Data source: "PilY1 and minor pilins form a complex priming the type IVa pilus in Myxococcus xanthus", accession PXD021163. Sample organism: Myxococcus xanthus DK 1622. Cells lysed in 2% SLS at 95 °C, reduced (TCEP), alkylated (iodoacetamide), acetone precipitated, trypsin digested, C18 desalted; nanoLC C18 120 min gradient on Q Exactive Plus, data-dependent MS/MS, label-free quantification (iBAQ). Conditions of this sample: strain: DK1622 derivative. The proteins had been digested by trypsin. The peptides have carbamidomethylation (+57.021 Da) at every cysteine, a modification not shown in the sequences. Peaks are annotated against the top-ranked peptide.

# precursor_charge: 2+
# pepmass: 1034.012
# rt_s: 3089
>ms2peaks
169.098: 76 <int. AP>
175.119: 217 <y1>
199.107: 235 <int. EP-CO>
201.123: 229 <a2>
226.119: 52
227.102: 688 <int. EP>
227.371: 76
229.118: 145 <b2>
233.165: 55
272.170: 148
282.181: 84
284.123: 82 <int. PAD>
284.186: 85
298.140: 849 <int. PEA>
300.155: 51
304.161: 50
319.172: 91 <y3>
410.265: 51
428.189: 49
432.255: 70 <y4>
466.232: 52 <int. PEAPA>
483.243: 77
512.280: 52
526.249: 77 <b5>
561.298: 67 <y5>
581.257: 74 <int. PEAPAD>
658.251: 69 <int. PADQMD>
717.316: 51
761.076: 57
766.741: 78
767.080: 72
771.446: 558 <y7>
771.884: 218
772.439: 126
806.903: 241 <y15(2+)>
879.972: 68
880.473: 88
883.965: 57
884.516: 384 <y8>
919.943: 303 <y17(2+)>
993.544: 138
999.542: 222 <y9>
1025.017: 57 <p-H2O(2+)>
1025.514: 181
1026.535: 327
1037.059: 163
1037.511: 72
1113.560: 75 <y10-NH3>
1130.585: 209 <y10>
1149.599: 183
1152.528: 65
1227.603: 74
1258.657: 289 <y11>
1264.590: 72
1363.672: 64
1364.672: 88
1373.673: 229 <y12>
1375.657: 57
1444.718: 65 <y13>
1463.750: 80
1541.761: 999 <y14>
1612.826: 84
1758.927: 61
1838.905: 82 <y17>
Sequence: VEPEAPADQMDLPLELSGR
Estimated confidence: 90%
Elemental formula: C88H143N23O32S
Calculated mass: 2065.9990 Da
Share of listed intensity explained: 67%
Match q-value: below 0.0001